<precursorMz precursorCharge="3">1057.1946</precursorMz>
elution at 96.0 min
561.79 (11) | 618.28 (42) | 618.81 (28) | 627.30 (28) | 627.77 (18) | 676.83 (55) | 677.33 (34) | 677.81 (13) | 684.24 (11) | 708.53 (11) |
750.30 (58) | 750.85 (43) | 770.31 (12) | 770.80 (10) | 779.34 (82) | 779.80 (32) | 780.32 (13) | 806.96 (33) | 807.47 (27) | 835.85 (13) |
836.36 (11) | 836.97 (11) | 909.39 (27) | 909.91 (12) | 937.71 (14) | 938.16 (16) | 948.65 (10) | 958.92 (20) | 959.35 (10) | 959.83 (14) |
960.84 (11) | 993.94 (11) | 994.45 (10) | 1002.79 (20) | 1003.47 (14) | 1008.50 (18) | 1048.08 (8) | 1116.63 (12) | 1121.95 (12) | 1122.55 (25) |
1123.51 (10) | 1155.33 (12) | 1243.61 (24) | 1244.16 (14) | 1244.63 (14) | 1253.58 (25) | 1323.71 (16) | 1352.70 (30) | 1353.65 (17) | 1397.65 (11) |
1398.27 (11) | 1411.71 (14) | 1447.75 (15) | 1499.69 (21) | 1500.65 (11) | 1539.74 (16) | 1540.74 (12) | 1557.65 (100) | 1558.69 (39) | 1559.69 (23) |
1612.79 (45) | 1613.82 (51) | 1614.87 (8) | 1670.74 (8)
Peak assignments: 684.24 [y5] | 1557.65 [y10] | 779.34 [y10^2+] | 1670.74 [y11] | 835.85 [y11^2+] | 909.39 [y12^2+] | 958.92 [y13^2+] | 1116.63 [y16^2+] | 1253.58 [b9] | 1352.70 [b10] | 676.83 [b10^2+] | 1499.69 [b11] | 750.30 [b11^2+] | 1612.79 [b12] | 806.96 [b12^2+] | 1243.61 [b17^2+] | 1323.71 [b18^2+] | 1447.75 [b20^2+] | 1122.55 [b8-18] | 1397.65 [y21^2+ or b19^2+] | 1353.65 [b10 isotope] | 1500.65 [b11 isotope] | 1558.69 [y10 isotope] | 1613.82 [b12 isotope]
Matches:
1. [TMTpro]-AQGFTEDSIVFLPQTDK[TMTpro]C[Carbamidomethyl]M[Oxidation]TEQ 99%
Chemical formula: C125[13C]14H219N29[15N]4O46S2; Theoretical neutral mass: 3168.5604 Da; Precursor error: +0.5 ppm; Explained intensity: 53%; Cleavages seen: 8 of 21

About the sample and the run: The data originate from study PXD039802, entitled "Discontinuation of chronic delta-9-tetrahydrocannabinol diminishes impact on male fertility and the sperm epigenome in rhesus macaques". Source species: Macaca mulatta. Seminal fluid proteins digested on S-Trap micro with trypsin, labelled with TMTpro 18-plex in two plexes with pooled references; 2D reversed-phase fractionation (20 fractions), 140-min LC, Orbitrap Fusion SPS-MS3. Conditions of this sample: run type: fraction series; material: seminal fluid; mixed conditions: pre-THC, moderate THC, heavy THC and post-discontinuation samples plus pooled reference. Proteins were proteolysed with trypsin. Instrument of acquisition: Orbitrap Fusion. Fragments were measured at unit resolution, so match them within 0.5 m/z.